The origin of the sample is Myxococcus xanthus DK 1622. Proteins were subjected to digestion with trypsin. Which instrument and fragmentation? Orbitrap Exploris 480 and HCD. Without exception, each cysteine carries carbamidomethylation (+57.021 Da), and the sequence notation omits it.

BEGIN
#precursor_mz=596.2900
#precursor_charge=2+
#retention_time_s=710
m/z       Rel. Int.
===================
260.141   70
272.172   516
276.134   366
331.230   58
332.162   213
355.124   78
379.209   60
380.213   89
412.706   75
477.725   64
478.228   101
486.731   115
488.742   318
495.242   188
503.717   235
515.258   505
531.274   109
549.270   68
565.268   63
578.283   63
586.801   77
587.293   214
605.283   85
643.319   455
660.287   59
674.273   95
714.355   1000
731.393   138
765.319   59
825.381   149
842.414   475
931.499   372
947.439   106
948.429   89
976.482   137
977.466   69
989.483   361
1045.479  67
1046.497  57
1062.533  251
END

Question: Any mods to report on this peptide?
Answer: None to report.

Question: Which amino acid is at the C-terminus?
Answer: R, arginine.

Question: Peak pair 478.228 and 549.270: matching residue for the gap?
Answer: Peak-to-peak difference 71.042; matches alanine (A), residue mass 71.037.

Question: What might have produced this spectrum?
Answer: TTFQAQGGEPR - secure

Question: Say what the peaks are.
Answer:
y2	272.17
internal FQ	276.13
b3-H2O	332.16
y8-H2O++	412.71
b4	478.23
y9-NH3++	486.73
y9++	495.24
y5	515.26
b5	549.27
precursor-H2O++	587.29
y6	643.32
y7	714.36
y8-NH3	825.38
y8	842.41
y9	989.48

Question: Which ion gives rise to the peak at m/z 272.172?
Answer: The signal at m/z 272.172 is annotated y2: the last 2 residues (PR), charge 1+.